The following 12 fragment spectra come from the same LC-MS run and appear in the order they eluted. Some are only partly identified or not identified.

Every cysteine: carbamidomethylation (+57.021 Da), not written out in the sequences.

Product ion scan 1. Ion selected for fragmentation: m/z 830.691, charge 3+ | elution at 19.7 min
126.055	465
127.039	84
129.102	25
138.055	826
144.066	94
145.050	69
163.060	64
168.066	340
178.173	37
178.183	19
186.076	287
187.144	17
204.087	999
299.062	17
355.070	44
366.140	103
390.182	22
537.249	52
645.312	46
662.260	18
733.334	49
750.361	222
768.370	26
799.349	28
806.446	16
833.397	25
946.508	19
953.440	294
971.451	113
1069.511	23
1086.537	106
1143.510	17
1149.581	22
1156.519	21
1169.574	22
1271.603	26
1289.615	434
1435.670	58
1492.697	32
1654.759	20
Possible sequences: no peptide assigned

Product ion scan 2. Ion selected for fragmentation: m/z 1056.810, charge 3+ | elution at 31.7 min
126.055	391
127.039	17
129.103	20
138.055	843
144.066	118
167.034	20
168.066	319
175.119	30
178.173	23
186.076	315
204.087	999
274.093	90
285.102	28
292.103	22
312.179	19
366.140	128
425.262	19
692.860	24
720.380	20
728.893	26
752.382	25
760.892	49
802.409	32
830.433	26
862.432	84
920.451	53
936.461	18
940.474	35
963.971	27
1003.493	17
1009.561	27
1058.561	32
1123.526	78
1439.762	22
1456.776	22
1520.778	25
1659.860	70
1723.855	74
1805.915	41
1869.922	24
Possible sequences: {"M[Oxidation]HINGSNVQVLHR plus an N-glycan near 1648 Da; its composition is open": 0.90}
Peak annotations:
126.055	391	n/a
127.039	17	n/a
129.103	20	n/a
138.055	843	oxonium HexNAc fragment
144.066	118	oxonium HexNAc fragment
167.034	20	n/a
168.066	319	oxonium HexNAc-2H2O
175.119	30	y1
178.173	23	n/a
186.076	315	oxonium HexNAc-H2O
204.087	999	oxonium HexNAc
274.093	90	n/a
285.102	28	b2
292.103	22	n/a
312.179	19	y2
366.140	128	oxonium HexHexNAc
425.262	19	y3
692.860	24	n/a
720.380	20	n/a
728.893	26	n/a
752.382	25	n/a
760.892	49	Y0++
802.409	32	n/a
830.433	26	n/a
862.432	84	Y1++
920.451	53	n/a
936.461	18	n/a
940.474	35	n/a
963.971	27	Y2++
1003.493	17	n/a
1009.561	27	y9
1058.561	32	n/a
1123.526	78	n/a
1439.762	22	n/a
1456.776	22	n/a
1520.778	25	Y0
1659.860	70	n/a
1723.855	74	Y1
1805.915	41	n/a
1869.922	24	Y1+Fuc

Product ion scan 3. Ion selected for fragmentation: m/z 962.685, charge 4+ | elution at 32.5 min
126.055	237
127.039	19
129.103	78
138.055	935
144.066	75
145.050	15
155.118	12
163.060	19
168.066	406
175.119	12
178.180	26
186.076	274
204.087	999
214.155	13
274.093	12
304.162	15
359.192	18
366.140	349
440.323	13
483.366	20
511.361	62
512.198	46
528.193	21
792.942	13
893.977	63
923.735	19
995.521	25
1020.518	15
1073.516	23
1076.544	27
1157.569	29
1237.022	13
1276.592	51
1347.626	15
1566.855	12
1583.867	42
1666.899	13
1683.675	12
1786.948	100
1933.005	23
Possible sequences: none found

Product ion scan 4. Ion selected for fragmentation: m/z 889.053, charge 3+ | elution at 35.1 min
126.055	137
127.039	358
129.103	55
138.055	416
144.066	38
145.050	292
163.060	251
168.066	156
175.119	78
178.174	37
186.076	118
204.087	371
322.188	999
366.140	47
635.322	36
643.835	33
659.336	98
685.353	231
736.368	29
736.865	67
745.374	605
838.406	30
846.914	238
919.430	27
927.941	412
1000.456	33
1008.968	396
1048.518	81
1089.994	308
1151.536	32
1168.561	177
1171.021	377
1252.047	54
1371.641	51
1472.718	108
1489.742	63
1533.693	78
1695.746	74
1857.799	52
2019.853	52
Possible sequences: {"RN[Glycan:HexNAc2Hex6]ESHLIDFR": 0.90}
Chemical formula: C107H173N21O57; Backbone bonds with an ion: 2 of 9
Peak annotations:
126.055	137	n/a
127.039	358	n/a
129.103	55	n/a
138.055	416	oxonium HexNAc fragment
144.066	38	oxonium HexNAc fragment
145.050	292	n/a
163.060	251	n/a
168.066	156	oxonium HexNAc-2H2O
175.119	78	y1
178.174	37	n/a
186.076	118	oxonium HexNAc-H2O
204.087	371	oxonium HexNAc
322.188	999	y2
366.140	47	oxonium HexHexNAc
635.322	36	n/a
643.835	33	Y0++
659.336	98	n/a
685.353	231	n/a
736.368	29	n/a
736.865	67	n/a
745.374	605	Y1++
838.406	30	n/a
846.914	238	Y2++
919.430	27	n/a
927.941	412	Y3++
1000.456	33	n/a
1008.968	396	Y4++
1048.518	81	n/a
1089.994	308	Y5++
1151.536	32	n/a
1168.561	177	n/a
1171.021	377	n/a
1252.047	54	n/a
1371.641	51	n/a
1472.718	108	n/a
1489.742	63	Y1
1533.693	78	n/a
1695.746	74	n/a
1857.799	52	n/a
2019.853	52	n/a

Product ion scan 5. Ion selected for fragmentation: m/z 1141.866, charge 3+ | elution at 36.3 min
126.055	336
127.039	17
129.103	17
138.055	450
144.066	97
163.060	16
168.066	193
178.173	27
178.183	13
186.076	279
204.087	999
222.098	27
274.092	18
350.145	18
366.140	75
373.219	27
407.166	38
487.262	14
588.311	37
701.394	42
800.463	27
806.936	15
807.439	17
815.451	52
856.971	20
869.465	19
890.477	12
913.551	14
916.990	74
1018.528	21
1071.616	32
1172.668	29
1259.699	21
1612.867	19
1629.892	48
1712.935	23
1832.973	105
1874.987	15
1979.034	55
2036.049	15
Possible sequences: {"GKANSTGTLVITNPTR with an N-glycan of about 1794 Da, composition not settled": 0.90}
Peak annotations:
126.055	336	n/a
127.039	17	n/a
129.103	17	n/a
138.055	450	oxonium HexNAc fragment
144.066	97	oxonium HexNAc fragment
163.060	16	n/a
168.066	193	oxonium HexNAc-2H2O
178.173	27	n/a
178.183	13	n/a
186.076	279	oxonium HexNAc-H2O
204.087	999	oxonium HexNAc
222.098	27	n/a
274.092	18	n/a
350.145	18	n/a
366.140	75	oxonium HexHexNAc
373.219	27	y3
407.166	38	n/a
487.262	14	y4
588.311	37	y5
701.394	42	y6
800.463	27	y7
806.936	15	n/a
807.439	17	n/a
815.451	52	Y0++
856.971	20	n/a
869.465	19	n/a
890.477	12	n/a
913.551	14	y8
916.990	74	Y1++
1018.528	21	Y2++
1071.616	32	y10
1172.668	29	y11
1259.699	21	y12
1612.867	19	n/a
1629.892	48	Y0
1712.935	23	n/a
1832.973	105	Y1
1874.987	15	n/a
1979.034	55	Y1+Fuc
2036.049	15	Y2

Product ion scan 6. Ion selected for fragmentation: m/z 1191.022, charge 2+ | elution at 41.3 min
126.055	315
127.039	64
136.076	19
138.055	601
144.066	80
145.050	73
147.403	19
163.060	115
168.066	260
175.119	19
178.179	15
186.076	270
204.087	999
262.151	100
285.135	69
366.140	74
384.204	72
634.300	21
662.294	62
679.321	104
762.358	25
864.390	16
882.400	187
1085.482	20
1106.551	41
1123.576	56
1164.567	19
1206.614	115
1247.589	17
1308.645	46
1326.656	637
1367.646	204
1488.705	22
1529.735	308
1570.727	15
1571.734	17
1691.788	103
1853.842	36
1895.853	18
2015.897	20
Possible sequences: {"LAYATIN[Glycan:HexNAc3Hex4]DSR": 0.90}
Chemical formula: C96H157N17O52; Backbone bonds with an ion: 2 of 9
Peak annotations:
126.055	315	n/a
127.039	64	n/a
136.076	19	imm. Y
138.055	601	oxonium HexNAc fragment
144.066	80	oxonium HexNAc fragment
145.050	73	n/a
147.403	19	n/a
163.060	115	n/a
168.066	260	oxonium HexNAc-2H2O
175.119	19	y1
178.179	15	n/a
186.076	270	oxonium HexNAc-H2O
204.087	999	oxonium HexNAc
262.151	100	y2
285.135	69	n/a
366.140	74	oxonium HexHexNAc
384.204	72	n/a
634.300	21	n/a
662.294	62	n/a
679.321	104	n/a
762.358	25	n/a
864.390	16	n/a
882.400	187	n/a
1085.482	20	n/a
1106.551	41	n/a
1123.576	56	Y0
1164.567	19	n/a
1206.614	115	n/a
1247.589	17	n/a
1308.645	46	n/a
1326.656	637	Y1
1367.646	204	n/a
1488.705	22	n/a
1529.735	308	Y2
1570.727	15	n/a
1571.734	17	n/a
1691.788	103	Y3
1853.842	36	Y4
1895.853	18	n/a
2015.897	20	Y5

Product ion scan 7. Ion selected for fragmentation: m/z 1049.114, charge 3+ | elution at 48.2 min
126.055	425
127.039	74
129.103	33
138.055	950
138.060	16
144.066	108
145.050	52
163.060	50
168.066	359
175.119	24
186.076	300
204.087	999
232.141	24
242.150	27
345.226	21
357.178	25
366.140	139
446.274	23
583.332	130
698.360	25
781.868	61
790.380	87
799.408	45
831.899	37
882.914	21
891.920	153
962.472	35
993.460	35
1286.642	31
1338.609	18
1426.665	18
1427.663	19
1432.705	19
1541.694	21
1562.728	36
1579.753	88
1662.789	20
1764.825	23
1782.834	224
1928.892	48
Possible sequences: {"IQDFN[Glycan:HexNAc3Hex5Fuc1]YTDHTLGR": 0.90}
Chemical formula: C129H201N23O67; Backbone bonds with an ion: 10 of 12
Peak annotations:
126.055	425	n/a
127.039	74	n/a
129.103	33	n/a
138.055	950	oxonium HexNAc fragment
138.060	16	n/a
144.066	108	oxonium HexNAc fragment
145.050	52	n/a
163.060	50	n/a
168.066	359	oxonium HexNAc-2H2O
175.119	24	y1
186.076	300	oxonium HexNAc-H2O
204.087	999	oxonium HexNAc
232.141	24	y2
242.150	27	b2
345.226	21	y3
357.178	25	b3
366.140	139	oxonium HexHexNAc
446.274	23	y4
583.332	130	y5
698.360	25	y6
781.868	61	n/a
790.380	87	Y0++
799.408	45	y7
831.899	37	n/a
882.914	21	n/a
891.920	153	Y1++
962.472	35	y8
993.460	35	Y2++
1286.642	31	n/a
1338.609	18	y11
1426.665	18	n/a
1427.663	19	n/a
1432.705	19	n/a
1541.694	21	n/a
1562.728	36	n/a
1579.753	88	Y0
1662.789	20	n/a
1764.825	23	n/a
1782.834	224	Y1
1928.892	48	Y1+Fuc

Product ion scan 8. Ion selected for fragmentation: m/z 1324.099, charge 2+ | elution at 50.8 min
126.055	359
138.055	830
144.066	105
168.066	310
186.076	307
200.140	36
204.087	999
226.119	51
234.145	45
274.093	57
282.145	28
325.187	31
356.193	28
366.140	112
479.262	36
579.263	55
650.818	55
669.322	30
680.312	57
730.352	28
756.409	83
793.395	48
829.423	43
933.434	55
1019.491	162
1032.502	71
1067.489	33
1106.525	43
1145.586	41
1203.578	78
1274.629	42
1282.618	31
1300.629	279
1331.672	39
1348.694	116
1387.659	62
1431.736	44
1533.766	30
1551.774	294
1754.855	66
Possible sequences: {"TNYTLHVIEMK with an N-glycan of about 1298 Da, composition not settled": 0.90}
Peak annotations:
126.055	359	n/a
138.055	830	oxonium HexNAc fragment
144.066	105	oxonium HexNAc fragment
168.066	310	oxonium HexNAc-2H2O
186.076	307	oxonium HexNAc-H2O
200.140	36	n/a
204.087	999	oxonium HexNAc
226.119	51	n/a
234.145	45	n/a
274.093	57	n/a
282.145	28	n/a
325.187	31	n/a
356.193	28	n/a
366.140	112	oxonium HexHexNAc
479.262	36	HVIE internal
579.263	55	n/a
650.818	55	n/a
669.322	30	n/a
680.312	57	n/a
730.352	28	b6
756.409	83	y6
793.395	48	n/a
829.423	43	b7
933.434	55	n/a
1019.491	162	n/a
1032.502	71	n/a
1067.489	33	n/a
1106.525	43	n/a
1145.586	41	n/a
1203.578	78	n/a
1274.629	42	n/a
1282.618	31	n/a
1300.629	279	n/a
1331.672	39	n/a
1348.694	116	Y0
1387.659	62	n/a
1431.736	44	n/a
1533.766	30	n/a
1551.774	294	Y1
1754.855	66	Y2

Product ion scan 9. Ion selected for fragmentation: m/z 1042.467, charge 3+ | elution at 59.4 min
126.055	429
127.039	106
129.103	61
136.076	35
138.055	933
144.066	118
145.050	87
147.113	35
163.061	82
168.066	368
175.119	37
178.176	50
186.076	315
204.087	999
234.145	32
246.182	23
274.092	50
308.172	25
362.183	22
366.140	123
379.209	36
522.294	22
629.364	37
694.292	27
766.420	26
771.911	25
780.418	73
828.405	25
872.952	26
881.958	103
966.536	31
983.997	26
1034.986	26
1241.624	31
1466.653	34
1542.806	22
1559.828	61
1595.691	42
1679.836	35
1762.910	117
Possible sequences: {"LGHTN[Glycan:HexNAc3Hex5Fuc1]ASIMLFEVK": 0.90}
Chemical formula: C130H213N21O64S; Backbone bonds with an ion: 6 of 13
Peak annotations:
126.055	429	n/a
127.039	106	n/a
129.103	61	y1-H2O
136.076	35	n/a
138.055	933	oxonium HexNAc fragment
144.066	118	oxonium HexNAc fragment
145.050	87	n/a
147.113	35	y1
163.061	82	n/a
168.066	368	oxonium HexNAc-2H2O
175.119	37	n/a
178.176	50	n/a
186.076	315	oxonium HexNAc-H2O
204.087	999	oxonium HexNAc
234.145	32	n/a
246.182	23	y2
274.092	50	n/a
308.172	25	b3
362.183	22	n/a
366.140	123	oxonium HexHexNAc
379.209	36	n/a
522.294	22	y4
629.364	37	n/a
694.292	27	n/a
766.420	26	y6
771.911	25	n/a
780.418	73	Y0++
828.405	25	n/a
872.952	26	n/a
881.958	103	Y1++
966.536	31	y8
983.997	26	n/a
1034.986	26	n/a
1241.624	31	n/a
1466.653	34	n/a
1542.806	22	n/a
1559.828	61	Y0
1595.691	42	n/a
1679.836	35	n/a
1762.910	117	Y1

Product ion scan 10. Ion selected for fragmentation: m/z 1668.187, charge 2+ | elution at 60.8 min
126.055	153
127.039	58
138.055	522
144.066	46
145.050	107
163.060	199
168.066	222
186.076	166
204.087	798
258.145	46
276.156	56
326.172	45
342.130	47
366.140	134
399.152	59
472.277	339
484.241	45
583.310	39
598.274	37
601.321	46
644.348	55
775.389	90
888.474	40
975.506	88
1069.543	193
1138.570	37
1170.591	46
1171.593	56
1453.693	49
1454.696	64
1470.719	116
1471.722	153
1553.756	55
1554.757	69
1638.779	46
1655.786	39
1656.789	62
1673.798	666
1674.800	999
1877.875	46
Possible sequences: {"FAN[Glycan:HexNAc2Hex9]YSIMNLQNR": 0.90}
Chemical formula: C134H215N21O74S; Backbone bonds with an ion: 5 of 11
Peak annotations:
126.055	153	n/a
127.039	58	n/a
138.055	522	oxonium HexNAc fragment
144.066	46	oxonium HexNAc fragment
145.050	107	n/a
163.060	199	n/a
168.066	222	oxonium HexNAc-2H2O
186.076	166	oxonium HexNAc-H2O
204.087	798	oxonium HexNAc
258.145	46	n/a
276.156	56	n/a
326.172	45	n/a
342.130	47	n/a
366.140	134	oxonium HexHexNAc
399.152	59	n/a
472.277	339	n/a
484.241	45	n/a
583.310	39	n/a
598.274	37	n/a
601.321	46	n/a
644.348	55	y5
775.389	90	y6
888.474	40	y7
975.506	88	y8
1069.543	193	n/a
1138.570	37	y9
1170.591	46	n/a
1171.593	56	n/a
1453.693	49	n/a
1454.696	64	n/a
1470.719	116	Y0
1471.722	153	Y0 iso1
1553.756	55	n/a
1554.757	69	n/a
1638.779	46	n/a
1655.786	39	n/a
1656.789	62	n/a
1673.798	666	Y1
1674.800	999	Y1 iso1
1877.875	46	n/a

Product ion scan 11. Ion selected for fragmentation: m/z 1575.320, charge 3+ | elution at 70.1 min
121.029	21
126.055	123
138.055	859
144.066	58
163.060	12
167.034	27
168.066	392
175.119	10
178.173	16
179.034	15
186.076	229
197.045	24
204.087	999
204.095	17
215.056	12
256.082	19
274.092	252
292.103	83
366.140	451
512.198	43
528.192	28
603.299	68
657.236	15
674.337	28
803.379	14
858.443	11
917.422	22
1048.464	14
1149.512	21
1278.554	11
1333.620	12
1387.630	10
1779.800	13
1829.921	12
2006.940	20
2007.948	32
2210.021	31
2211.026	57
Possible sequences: {"AVISMLNETMNEAPEETK plus an N-glycan near 2717 Da; its composition is open": 0.90}
Peak annotations:
121.029	21	n/a
126.055	123	n/a
138.055	859	oxonium HexNAc fragment
144.066	58	oxonium HexNAc fragment
163.060	12	n/a
167.034	27	n/a
168.066	392	oxonium HexNAc-2H2O
175.119	10	n/a
178.173	16	n/a
179.034	15	n/a
186.076	229	oxonium HexNAc-H2O
197.045	24	n/a
204.087	999	oxonium HexNAc
204.095	17	n/a
215.056	12	n/a
256.082	19	n/a
274.092	252	oxonium NeuAc-H2O
292.103	83	oxonium NeuAc
366.140	451	oxonium HexHexNAc
512.198	43	oxonium HexHexNAcFuc
528.192	28	oxonium Hex2HexNAc
603.299	68	y5
657.236	15	oxonium HexHexNAcNeuAc
674.337	28	y6
803.379	14	y7
858.443	11	b8
917.422	22	y8
1048.464	14	y9
1149.512	21	y10
1278.554	11	y11
1333.620	12	b12
1387.630	10	b13-NH3
1779.800	13	n/a
1829.921	12	n/a
2006.940	20	Y0
2007.948	32	Y0 iso1
2210.021	31	Y1
2211.026	57	Y1 iso1

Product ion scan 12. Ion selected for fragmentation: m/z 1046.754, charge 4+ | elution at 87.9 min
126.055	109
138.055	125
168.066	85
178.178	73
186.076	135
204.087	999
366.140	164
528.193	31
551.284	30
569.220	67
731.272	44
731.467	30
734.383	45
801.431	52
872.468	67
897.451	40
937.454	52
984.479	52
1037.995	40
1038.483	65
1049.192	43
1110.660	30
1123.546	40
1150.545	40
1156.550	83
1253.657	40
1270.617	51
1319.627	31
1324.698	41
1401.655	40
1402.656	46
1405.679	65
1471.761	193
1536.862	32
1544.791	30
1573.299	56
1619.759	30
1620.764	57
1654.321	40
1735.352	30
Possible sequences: not identified

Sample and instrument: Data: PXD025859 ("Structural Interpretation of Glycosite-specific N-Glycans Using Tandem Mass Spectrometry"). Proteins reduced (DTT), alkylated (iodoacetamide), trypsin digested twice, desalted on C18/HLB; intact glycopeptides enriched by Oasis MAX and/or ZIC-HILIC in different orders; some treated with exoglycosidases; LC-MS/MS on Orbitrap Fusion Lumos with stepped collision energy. Enzyme used for proteolysis: trypsin. Peptides were fragmented with HCD and the spectra were recorded on Orbitrap Fusion Lumos.